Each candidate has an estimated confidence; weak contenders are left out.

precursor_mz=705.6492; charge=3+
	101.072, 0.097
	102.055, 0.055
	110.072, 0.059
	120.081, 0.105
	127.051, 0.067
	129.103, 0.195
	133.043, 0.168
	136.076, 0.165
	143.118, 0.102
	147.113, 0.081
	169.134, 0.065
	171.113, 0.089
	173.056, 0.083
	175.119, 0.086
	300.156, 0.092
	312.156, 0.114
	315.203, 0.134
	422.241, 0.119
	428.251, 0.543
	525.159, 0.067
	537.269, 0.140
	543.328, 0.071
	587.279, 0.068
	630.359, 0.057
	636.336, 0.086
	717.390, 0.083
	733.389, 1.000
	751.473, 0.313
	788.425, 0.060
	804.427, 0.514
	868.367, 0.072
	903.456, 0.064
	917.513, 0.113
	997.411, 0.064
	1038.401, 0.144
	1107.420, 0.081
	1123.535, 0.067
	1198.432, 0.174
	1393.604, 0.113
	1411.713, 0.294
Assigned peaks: 101.07 imm Q; 102.06 imm E; 120.08 imm F; 129.10 y1-H2O; 133.04 imm C(cam); 136.08 imm Y; 147.11 y1; 173.06 b2; 312.16 int PVD; 422.24 y3; 537.27 y4; 587.28 int PVDFQ; 636.34 y5; 733.39 y6; 804.43 y7; 917.51 y8; 1038.40 b9; 1198.43 b10
Leading candidate: GDSDEKYDQC(cam)IAPVDFQK [near certain, 99%]
PTMs: carbamidomethylation on C10 | Molecular formula: C90H135N23O34S | Monoisotopic mass: 2113.9262 Da | Mass error: -0.2 ppm | Explained intensity: 56% | Backbone bonds with an ion: 9 of 17 | Precursor neutral mass: 2113.926 Da

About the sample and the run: Sample origin: Trypanosoma brucei. Digestion enzyme: trypsin. MS/MS acquired on Q Exactive. Fragment m/z values are singly charged equivalents where a charge could be assigned, and as recorded otherwise.